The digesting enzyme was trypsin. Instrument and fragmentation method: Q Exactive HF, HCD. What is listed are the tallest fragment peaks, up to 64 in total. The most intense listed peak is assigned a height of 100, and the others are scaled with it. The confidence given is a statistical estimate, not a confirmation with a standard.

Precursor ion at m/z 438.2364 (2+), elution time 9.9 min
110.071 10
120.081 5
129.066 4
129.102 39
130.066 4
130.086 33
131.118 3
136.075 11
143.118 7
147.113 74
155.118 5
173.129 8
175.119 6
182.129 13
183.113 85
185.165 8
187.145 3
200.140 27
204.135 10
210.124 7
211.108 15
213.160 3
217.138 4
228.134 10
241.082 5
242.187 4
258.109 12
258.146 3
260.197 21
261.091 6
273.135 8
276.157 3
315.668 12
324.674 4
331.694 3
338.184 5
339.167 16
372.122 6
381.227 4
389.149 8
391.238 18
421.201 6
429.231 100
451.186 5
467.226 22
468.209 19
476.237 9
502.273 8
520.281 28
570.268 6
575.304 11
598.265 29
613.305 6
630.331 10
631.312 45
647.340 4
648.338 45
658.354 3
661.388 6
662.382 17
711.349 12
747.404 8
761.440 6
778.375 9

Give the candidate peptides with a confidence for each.
QVQEMIK 0.99

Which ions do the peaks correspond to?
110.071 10 n/a
120.081 5 n/a
129.066 4 n/a
129.102 39 y1-H2O
130.066 4 n/a
130.086 33 y1-NH3
131.118 3 n/a
136.075 11 n/a
143.118 7 n/a
147.113 74 y1
155.118 5 n/a
173.129 8 n/a
175.119 6 n/a
182.129 13 n/a
183.113 85 n/a
185.165 8 n/a
187.145 3 n/a
200.140 27 a2
204.135 10 n/a
210.124 7 b2-H2O
211.108 15 b2-NH3
213.160 3 n/a
217.138 4 n/a
228.134 10 b2
241.082 5 n/a
242.187 4 y2-H2O
258.109 12 QE internal
258.146 3 n/a
260.197 21 y2
261.091 6 EM internal
273.135 8 n/a
276.157 3 n/a
315.668 12 y5-H2O(2+)
324.674 4 y5(2+)
331.694 3 n/a
338.184 5 b3-H2O
339.167 16 b3-NH3
372.122 6 n/a
381.227 4 n/a
389.149 8 QEM internal
391.238 18 y3
421.201 6 n/a
429.231 100 precursor-H2O(2+)
451.186 5 n/a
467.226 22 b4-H2O
468.209 19 b4-NH3
476.237 9 n/a
502.273 8 y4-H2O
520.281 28 y4
570.268 6 n/a
575.304 11 n/a
598.265 29 b5-H2O
613.305 6 n/a
630.331 10 y5-H2O
631.312 45 y5-NH3
647.340 4 n/a
648.338 45 y5
658.354 3 n/a
661.388 6 n/a
662.382 17 n/a
711.349 12 b6-H2O
747.404 8 y6
761.440 6 n/a
778.375 9 n/a

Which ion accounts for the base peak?
m/z 429.231 is assigned as precursor-H2O(2+), that is, the whole peptide after loss of water.